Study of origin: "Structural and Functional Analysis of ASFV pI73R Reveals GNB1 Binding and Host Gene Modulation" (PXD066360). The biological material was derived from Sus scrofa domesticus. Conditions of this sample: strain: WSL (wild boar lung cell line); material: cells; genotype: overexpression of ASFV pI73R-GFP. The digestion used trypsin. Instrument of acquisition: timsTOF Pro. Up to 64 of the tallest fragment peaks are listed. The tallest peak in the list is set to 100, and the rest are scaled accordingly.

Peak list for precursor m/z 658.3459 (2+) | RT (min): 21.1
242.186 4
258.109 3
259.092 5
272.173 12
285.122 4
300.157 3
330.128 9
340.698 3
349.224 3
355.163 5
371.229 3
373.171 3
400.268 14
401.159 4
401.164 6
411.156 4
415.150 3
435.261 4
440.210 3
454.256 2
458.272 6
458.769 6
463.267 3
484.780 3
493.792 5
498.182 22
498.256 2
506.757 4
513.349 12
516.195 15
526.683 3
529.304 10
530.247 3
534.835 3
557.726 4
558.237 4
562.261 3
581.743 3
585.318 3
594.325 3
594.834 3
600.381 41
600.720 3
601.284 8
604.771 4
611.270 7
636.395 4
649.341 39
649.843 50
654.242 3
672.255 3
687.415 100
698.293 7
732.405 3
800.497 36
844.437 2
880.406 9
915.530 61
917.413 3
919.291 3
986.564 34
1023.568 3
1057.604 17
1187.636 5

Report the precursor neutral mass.
The neutral mass is 1314.677 Da, from (m/z − 1.00728) × 2.

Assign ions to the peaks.
y(2) +PR at 272.173, y(3) +K at 400.268, y(4) +L at 513.349, y(5) +S at 600.381, y(6) +S at 687.415, y(7) +L at 800.497, y(8) +D at 915.530, y(8)(2+) at 458.272, y(9) +A at 986.564, y(9)(2+) at 493.792, y(10) +A at 1057.604, y(10)(2+) at 529.304, b(2) +EE at 259.092, b(3) +A at 330.128, b(4) +A at 401.164, b(5) +D at 516.195, y(9)-H2O(2+) at 484.780, y(11)-NH3(2+) at 585.318, b(5)-H2O at 498.182, b(6)-H2O at 611.270, b(7)-H2O at 698.293, a(4) at 373.171, prec-H2O(2+) at 649.341, prec-NH3(2+) at 649.843, int LK at 242.186, int AAD at 258.109, int ADL at 300.157, y(8)(2+) M+1 at 458.769

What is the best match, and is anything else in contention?
#1 EEAADLSSLKPR (prob. 99%)

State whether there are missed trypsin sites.
None were missed.

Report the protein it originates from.
Peroxiredoxin-like 2A (PRXL2A, A0A4X1SGY1), residues 92 to 103; it is shared, with other genes numbering 3.